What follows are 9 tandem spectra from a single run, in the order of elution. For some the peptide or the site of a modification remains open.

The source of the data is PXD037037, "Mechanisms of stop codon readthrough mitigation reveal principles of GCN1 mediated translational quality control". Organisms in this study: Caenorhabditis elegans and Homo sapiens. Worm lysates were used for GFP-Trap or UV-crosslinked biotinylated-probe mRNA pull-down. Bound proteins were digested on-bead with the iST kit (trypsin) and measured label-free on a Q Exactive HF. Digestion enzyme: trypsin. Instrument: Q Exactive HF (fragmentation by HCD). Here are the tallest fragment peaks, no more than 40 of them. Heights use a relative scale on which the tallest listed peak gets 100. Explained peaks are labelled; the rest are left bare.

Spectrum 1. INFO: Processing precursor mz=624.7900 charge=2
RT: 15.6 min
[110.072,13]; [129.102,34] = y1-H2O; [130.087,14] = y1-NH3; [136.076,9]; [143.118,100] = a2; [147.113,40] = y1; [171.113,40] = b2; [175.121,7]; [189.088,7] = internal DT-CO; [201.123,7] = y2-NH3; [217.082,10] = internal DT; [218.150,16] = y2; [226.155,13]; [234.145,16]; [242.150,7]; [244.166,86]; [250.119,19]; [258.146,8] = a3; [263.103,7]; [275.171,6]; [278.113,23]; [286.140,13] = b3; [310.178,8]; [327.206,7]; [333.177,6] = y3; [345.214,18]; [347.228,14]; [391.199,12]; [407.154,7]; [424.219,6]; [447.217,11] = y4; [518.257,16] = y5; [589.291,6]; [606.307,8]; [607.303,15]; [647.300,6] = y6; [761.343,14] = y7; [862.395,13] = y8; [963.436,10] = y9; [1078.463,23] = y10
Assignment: AVDTTNEANDAK
Match probability: 99%
Formula: C49H81N15O23 | Theoretical neutral mass: 1247.5630 Da | Explained intensity: 56% | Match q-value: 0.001 | Protein: CSD domain-containing protein (cey-4, G5EDV3)

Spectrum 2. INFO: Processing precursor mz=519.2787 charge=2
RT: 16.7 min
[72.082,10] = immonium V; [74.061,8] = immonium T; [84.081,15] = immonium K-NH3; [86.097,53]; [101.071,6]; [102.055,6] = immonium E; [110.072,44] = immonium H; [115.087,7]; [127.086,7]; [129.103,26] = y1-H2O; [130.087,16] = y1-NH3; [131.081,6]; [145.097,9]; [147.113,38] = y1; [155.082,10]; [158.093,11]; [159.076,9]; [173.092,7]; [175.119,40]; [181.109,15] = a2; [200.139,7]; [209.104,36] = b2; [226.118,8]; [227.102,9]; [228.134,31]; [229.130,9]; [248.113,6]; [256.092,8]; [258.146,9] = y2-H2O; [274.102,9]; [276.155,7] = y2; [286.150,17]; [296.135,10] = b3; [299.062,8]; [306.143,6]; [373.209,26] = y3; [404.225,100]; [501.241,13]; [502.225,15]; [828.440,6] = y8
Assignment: HASPVATPEK picked at isotope +1
Match probability: 99%
Formula: C45H73N13O15 | Theoretical neutral mass: 1035.5349 Da | Explained intensity: 40% | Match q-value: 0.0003 | Protein: Moesin/ezrin/radixin homolog 1 (frm-1, G5EEG8)

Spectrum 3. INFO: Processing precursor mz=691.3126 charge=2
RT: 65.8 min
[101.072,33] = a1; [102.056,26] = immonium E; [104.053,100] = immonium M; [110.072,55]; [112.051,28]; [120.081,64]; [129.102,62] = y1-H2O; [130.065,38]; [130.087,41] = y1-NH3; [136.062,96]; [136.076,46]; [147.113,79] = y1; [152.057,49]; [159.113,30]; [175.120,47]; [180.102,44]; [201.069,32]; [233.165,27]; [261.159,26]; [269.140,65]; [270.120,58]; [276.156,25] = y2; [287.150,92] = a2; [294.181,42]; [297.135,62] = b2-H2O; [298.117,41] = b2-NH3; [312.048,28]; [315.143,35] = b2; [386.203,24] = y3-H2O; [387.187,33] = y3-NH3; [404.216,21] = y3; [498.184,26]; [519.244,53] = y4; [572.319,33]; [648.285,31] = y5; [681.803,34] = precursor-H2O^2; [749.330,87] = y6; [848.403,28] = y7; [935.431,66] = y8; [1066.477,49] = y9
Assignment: QWMSVTEDQEK picked at isotope +1
Match probability: 99%
Formula: C58H89N15O22S | Theoretical neutral mass: 1379.6027 Da | Explained intensity: 55% | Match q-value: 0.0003 | Protein: TBC1 domain family member 15 (tbc-14, A0A164D380)

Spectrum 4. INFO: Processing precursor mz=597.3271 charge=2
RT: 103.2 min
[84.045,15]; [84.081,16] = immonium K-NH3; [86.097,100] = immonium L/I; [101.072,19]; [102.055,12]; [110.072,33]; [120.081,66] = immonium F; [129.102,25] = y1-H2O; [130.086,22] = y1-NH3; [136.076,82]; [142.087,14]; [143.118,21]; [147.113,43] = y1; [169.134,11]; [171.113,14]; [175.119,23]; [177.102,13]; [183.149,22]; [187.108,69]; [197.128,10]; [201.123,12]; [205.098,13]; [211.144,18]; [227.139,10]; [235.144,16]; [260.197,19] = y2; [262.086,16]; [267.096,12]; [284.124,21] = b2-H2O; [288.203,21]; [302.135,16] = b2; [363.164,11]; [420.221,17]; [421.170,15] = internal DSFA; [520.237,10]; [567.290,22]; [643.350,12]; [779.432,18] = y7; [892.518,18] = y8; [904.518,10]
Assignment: DK(cm)LDSFAVIK
Match probability: 40%

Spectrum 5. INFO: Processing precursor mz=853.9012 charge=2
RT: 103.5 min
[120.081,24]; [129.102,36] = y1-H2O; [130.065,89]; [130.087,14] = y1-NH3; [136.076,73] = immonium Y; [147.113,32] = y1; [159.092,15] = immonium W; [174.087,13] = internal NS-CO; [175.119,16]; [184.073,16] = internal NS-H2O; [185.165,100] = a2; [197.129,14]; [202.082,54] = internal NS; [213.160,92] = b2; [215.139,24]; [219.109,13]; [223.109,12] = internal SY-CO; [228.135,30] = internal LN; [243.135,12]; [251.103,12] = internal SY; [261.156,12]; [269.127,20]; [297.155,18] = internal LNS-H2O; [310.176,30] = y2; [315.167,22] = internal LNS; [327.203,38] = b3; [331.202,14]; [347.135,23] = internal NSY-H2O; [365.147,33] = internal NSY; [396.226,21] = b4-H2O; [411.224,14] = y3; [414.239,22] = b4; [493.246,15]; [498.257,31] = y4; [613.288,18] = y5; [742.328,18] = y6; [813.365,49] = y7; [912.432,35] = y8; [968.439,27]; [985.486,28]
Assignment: VLNSYW(diox)VAEDSTYK
Match probability: 90%
Formula: C77H111N17O27 | Theoretical neutral mass: 1705.7835 Da | Explained intensity: 74% | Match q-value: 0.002 | Protein: Large ribosomal subunit protein eL15 (rpl-15, P91374)

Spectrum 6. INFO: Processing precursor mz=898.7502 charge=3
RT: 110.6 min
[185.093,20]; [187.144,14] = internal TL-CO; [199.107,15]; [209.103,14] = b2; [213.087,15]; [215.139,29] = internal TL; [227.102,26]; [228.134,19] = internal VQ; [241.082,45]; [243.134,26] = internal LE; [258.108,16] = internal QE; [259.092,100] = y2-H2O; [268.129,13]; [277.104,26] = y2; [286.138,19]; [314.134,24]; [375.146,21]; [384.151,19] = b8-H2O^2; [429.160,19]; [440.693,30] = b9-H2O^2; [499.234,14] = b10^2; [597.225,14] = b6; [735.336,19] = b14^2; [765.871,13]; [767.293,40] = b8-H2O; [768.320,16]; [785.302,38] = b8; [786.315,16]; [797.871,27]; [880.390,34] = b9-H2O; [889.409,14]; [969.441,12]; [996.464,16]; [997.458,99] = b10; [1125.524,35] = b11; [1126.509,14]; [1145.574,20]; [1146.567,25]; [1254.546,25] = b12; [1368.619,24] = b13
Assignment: HADGSESTLVQENTTTETVTTTLEE picked at isotope +1
Match probability: 90%
Formula: C109H177N29O50 | Theoretical neutral mass: 2692.2199 Da | Explained intensity: 62% | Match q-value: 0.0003 | Protein: Arrestin C-terminal-like domain-containing protein (arrd-25, Q17624)

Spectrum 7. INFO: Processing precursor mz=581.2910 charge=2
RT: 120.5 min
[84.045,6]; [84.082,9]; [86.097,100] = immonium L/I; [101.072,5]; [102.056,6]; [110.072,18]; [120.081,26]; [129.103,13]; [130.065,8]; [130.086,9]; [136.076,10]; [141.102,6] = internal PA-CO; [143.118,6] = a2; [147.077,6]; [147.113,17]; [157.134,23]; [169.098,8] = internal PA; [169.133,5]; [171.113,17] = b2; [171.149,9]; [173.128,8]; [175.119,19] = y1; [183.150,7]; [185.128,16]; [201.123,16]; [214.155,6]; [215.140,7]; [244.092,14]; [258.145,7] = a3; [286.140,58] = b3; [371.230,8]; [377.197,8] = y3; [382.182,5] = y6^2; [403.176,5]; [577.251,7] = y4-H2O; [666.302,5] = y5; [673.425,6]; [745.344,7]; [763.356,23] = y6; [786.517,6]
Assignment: LGDLPAW(diox)MAR
Match probability: 80%
Other contenders: LGDLPAWM(diox)AR 5%
The fragments leave the site open.
Protein: Putative ATP synthase subunit f, mitochondrial (R53.4, Q22021)

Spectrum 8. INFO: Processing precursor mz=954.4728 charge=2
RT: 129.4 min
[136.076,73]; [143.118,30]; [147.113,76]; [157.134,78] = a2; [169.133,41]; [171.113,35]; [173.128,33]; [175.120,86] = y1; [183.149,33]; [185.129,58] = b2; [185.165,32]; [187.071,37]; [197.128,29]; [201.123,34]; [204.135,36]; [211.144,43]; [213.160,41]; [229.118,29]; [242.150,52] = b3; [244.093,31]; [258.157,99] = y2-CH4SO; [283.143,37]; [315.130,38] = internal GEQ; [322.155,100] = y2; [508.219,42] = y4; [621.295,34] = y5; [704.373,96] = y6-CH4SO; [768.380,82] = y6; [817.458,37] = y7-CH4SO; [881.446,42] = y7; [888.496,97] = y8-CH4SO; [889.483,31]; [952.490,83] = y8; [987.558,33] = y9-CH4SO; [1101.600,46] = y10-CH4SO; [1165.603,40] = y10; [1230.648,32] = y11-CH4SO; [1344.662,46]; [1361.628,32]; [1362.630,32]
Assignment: AIGEQNENVAIFLADM(ox)R picked at isotope +1
Match probability: 98%
Formula: C81H131N23O28S | Theoretical neutral mass: 1905.9255 Da | Explained intensity: 59% | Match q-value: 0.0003 | Protein: Coiled-coil domain-containing protein 51 (CELE_ZC477.3, H2KZ70)

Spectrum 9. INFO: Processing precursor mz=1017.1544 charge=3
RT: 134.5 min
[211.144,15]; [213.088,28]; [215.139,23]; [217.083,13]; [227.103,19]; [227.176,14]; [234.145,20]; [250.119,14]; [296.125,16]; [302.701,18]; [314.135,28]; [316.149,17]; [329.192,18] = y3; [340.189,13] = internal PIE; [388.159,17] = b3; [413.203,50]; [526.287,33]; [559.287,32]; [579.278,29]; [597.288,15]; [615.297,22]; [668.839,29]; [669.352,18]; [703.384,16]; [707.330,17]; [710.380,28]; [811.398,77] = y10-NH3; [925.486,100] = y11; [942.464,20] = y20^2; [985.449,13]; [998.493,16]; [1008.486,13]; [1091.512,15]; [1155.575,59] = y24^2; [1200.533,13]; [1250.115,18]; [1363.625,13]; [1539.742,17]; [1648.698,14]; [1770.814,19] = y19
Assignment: WSNYSTPIESLYLC(cam)GSGAHPGGGVTGAPGR picked at isotope +1
Match probability: 60%